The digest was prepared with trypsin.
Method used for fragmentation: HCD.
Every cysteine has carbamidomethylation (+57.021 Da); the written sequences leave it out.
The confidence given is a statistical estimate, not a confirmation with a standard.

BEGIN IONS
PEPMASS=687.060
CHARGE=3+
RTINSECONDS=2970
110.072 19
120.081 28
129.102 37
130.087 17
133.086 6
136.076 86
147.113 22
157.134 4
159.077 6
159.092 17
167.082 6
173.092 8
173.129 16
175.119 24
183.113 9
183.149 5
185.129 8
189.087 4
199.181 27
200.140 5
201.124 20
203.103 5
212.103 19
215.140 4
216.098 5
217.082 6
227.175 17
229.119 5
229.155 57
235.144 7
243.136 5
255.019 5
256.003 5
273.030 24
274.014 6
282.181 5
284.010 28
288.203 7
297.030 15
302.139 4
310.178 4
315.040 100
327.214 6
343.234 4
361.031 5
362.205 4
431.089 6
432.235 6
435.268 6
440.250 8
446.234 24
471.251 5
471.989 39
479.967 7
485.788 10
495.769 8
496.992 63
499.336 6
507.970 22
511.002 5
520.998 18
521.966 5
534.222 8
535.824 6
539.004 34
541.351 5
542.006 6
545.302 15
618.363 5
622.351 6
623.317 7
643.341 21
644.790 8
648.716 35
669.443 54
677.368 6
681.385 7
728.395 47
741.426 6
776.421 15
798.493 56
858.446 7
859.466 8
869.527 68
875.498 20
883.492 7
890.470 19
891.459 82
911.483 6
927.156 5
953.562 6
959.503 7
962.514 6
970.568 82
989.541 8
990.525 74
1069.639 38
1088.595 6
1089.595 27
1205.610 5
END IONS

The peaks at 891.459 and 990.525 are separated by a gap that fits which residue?
Delta = 99.066; match: valine (V) (residue mass 99.068).

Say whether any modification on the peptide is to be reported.
Yes. On the peptide: deamidation on N1.

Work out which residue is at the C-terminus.
K = lysine.

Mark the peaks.
Imm-Y = 136.076, b7+ = 891.459, y9+ = 970.568, b8+ = 990.525, y8+ = 869.527, y2-NH3+ = 229.155, y6+ = 669.443, b6+ = 728.395, y10+ = 1069.639, y1-H2O+ = 129.102, y17+++ = 648.716, b9+ = 1089.595, b7++ = 446.234, y1+ = 147.113, int(VT) = 201.124, y1-NH3+ = 130.087, int(VT-CO) = 173.129, b9++ = 545.302, y9++ = 485.788, int(VT-H2O) = 183.113, b8++ = 495.769, int(TA) = 173.092, precursor-NH3+++ = 681.385, b2+ = 217.082, int(GLR) = 327.214, y4+ = 499.336, y8++ = 435.268, int(LE) = 243.136, a2+ = 189.087, y3+ = 343.234, int(LE-CO) = 215.140

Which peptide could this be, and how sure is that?
N(deam)TRLEIYVVTAEGLRPVK
Match confidence: firm, 99%